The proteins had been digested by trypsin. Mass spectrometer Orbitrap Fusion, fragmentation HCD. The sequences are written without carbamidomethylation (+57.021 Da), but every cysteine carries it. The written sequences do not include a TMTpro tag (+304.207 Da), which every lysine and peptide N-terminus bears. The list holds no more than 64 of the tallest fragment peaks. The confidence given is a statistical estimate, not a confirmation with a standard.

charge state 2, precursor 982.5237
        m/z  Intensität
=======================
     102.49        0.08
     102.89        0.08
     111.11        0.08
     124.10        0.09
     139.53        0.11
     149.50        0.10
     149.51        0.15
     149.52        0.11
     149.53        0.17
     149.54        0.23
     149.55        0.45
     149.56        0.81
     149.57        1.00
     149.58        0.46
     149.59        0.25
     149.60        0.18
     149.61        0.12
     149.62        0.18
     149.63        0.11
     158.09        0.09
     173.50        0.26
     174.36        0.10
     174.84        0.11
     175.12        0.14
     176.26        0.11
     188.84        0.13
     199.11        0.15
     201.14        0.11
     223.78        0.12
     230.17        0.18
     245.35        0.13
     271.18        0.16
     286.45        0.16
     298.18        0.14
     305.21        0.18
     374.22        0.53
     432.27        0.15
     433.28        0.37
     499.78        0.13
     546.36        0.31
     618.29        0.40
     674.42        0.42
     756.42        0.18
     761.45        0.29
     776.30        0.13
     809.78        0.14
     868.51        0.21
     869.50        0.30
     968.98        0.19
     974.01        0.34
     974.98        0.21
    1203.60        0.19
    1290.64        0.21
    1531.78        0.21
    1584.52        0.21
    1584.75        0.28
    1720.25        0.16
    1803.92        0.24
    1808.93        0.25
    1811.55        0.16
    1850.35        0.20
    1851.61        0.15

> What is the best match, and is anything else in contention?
{"QLQSPFILDEDQAR": "99%"}

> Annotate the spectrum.
175.12 y1
374.22 y3
618.29 y5
1203.60 y10
1290.64 y11
1531.78 y13
433.28 b1
546.36 b2
674.42 b3
761.45 b4
158.09 y1-NH3
974.01 precursor-NH3^2
305.21 cleaved tag

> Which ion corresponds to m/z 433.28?
For m/z 433.28, the assignment is b1: the first residue (Q), charge 1+.

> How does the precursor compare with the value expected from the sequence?
A theoretical m/z of 982.5240 puts the error at -0.4 ppm.

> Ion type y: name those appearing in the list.
y1, y3, y5, y10, y11 and y13.

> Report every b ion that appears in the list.
b1, b2, b3 and b4.